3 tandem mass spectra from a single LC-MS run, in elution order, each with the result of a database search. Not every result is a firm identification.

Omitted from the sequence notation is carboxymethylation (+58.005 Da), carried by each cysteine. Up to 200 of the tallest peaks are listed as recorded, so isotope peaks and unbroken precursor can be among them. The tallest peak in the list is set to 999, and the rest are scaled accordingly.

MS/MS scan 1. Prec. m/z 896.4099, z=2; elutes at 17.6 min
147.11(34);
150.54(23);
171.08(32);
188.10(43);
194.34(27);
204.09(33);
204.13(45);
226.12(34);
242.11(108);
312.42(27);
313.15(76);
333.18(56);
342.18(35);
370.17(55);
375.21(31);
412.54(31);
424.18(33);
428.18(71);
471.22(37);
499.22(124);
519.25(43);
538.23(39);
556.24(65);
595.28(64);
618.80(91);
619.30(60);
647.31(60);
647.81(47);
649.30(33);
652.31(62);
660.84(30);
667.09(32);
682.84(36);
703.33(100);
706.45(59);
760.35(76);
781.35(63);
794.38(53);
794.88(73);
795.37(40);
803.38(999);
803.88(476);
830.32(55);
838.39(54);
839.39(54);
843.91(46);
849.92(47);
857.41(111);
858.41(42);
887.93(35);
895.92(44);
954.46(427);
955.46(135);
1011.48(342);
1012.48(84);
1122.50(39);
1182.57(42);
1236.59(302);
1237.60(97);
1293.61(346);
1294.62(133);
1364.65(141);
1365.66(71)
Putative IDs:
* GEP[Oxidation]GAAGPQGPPGPSGEEGK (0.70)
Precursor neutral mass: 1790.805 Da
Explained peaks: 147.11 y_1, 171.08 internal-P[Oxidation]G, 204.13 y_2, 226.12 internal-PQ, 242.11 internal-P[Oxidation]GA, 313.15 internal-P[Oxidation]GAA, 333.18 y_3, 370.17 internal-P[Oxidation]GAAG, 428.18 b_5, 471.22 a_6, 499.22 b_6, 519.25 y_5, 538.23 b_7-H2O, 556.24 b_7, 618.80 y_13++, 619.30 y_13++ 13C, 647.31 y_14++, 647.81 y_14++ 13C, 703.33 y_7, 760.35 y_8, 781.35 b_9, 794.38 y_18-H2O++, 794.88 y_18-H2O++ 13C, 803.38 y_18++, 803.88 y_18++ 13C, 839.39 y_9-H2O, 857.41 y_9, 858.41 y_9 13C, 954.46 y_10, 955.46 y_10 13C, 1011.48 y_11, 1012.48 y_11 13C, 1236.59 y_13, 1237.60 y_13 13C, 1293.61 y_14, 1294.62 y_14 13C, 1364.65 y_15, 1365.66 y_15 13C

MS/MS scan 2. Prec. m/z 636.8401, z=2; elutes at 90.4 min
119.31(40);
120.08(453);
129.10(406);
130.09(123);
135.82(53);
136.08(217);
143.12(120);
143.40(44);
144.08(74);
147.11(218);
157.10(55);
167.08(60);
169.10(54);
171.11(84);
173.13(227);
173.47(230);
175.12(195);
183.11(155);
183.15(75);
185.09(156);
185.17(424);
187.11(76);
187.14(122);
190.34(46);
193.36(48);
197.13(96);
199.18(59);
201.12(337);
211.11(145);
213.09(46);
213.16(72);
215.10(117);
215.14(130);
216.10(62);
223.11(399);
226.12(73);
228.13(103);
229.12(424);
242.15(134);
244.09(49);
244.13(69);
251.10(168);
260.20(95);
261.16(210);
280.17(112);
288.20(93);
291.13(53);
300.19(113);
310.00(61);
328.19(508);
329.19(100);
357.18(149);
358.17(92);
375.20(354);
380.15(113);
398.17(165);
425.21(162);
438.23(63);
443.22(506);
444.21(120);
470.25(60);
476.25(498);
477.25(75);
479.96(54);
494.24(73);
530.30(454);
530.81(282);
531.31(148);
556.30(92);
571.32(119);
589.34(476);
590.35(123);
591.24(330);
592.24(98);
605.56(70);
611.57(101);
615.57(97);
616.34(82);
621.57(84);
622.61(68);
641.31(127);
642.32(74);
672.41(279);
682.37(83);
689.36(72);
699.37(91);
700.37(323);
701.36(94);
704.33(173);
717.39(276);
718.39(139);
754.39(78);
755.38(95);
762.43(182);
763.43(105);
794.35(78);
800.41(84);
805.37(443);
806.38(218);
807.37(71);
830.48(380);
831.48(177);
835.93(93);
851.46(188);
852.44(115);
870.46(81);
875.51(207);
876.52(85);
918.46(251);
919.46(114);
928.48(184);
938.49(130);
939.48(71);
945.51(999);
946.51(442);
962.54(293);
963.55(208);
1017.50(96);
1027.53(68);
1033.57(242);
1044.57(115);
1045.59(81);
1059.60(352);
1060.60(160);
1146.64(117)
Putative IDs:
* [Formyl]-SLVDLQLTNNK (0.85)
Monoisotopic mass: 1271.6721 Da; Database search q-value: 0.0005; Precursor neutral mass: 1271.666 Da
Explained peaks: 129.10 y_1-H2O, 130.09 y_1-NH3, 147.11 y_1, 201.12 a_2, 211.11 b_2-H2O, 229.12 b_2, 244.13 y_2-NH3, 261.16 y_2, 300.19 a_3, 328.19 b_3, 329.19 b_3 13C, 357.18 internal-DLQ, 358.17 y_3-NH3, 375.20 y_3, 425.21 b_4-H2O, 443.22 b_4, 476.25 y_4, 477.25 y_4 13C, 556.30 b_5, 571.32 y_5-H2O, 589.34 y_5, 699.37 y_6-H2O, 700.37 y_6-NH3, 717.39 y_6, 718.39 y_6 13C, 830.48 y_7, 831.48 y_7 13C, 928.48 y_8-NH3, 945.51 y_8, 946.51 y_8 13C, 1044.57 y_9

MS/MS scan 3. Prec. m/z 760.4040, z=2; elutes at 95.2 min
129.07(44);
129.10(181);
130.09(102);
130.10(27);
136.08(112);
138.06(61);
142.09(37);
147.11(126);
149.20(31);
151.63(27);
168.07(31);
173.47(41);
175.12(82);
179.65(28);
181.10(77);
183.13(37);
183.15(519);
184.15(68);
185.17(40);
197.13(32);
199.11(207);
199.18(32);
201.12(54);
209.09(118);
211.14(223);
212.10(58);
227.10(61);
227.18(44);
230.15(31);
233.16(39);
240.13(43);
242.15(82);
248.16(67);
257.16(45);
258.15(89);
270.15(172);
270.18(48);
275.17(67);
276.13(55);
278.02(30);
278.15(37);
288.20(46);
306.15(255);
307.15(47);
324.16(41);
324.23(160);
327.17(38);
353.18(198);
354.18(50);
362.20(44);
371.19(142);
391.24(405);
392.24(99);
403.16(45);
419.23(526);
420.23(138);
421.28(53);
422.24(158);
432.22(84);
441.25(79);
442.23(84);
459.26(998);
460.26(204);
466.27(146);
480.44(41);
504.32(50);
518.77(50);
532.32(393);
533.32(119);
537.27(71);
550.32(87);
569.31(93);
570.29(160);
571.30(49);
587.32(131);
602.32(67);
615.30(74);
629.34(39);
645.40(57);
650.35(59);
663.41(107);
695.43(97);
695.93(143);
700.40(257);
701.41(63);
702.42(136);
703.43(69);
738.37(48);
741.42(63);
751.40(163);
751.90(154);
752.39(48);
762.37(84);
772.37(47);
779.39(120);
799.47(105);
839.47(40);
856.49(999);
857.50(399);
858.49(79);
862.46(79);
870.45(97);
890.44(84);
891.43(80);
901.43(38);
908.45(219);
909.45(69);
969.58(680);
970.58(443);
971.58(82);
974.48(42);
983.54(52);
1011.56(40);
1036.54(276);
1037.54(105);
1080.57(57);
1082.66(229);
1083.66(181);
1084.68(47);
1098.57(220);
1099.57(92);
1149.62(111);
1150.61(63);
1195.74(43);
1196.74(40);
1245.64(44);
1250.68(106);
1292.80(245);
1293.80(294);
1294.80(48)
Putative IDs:
* [Formyl]-LQTLKEELDFQK (0.90)
Monoisotopic mass: 1518.7930 Da; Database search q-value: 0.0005; Precursor neutral mass: 1518.793 Da
Explained peaks: 129.10 y_1-H2O, 130.09 y_1-NH3, 142.09 b_1, 147.11 y_1, 242.15 a_2, 257.16 y_2-H2O, 258.15 y_2-NH3, 270.15 b_2, 275.17 y_2, 353.18 b_3-H2O, 362.20 b_6-H2O++, 371.19 b_3, 422.24 y_3, 466.27 b_4-H2O, 518.77 y_8++, 537.27 y_4, 650.35 y_5, 741.42 b_6, 751.40 p-H2O++, 751.90 p-H2O++ 13C, 762.37 y_6-NH3, 779.39 y_6, 870.45 b_7, 890.44 y_7-H2O, 908.45 y_7, 909.45 y_7 13C, 983.54 b_8, 1036.54 y_8, 1037.54 y_8 13C, 1080.57 b_9-H2O, 1098.57 b_9, 1099.57 b_9 13C, 1149.62 y_9, 1245.64 b_10, 1250.68 y_10

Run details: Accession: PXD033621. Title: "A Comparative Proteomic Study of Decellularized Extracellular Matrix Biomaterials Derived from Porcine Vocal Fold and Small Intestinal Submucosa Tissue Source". This one is from Sus scrofa. The study compares the proteomes of decellularized extracellular matrix (dECM) biomaterials from two porcine tissue sources. Native vocal fold tissue, vocal fold dECM, and a commercial small intestinal submucosa dECM were each analysed in six runs. The sample: material: vocal fold; treatment: decellularized. Digested with trypsin. Spectra were acquired on Orbitrap Fusion.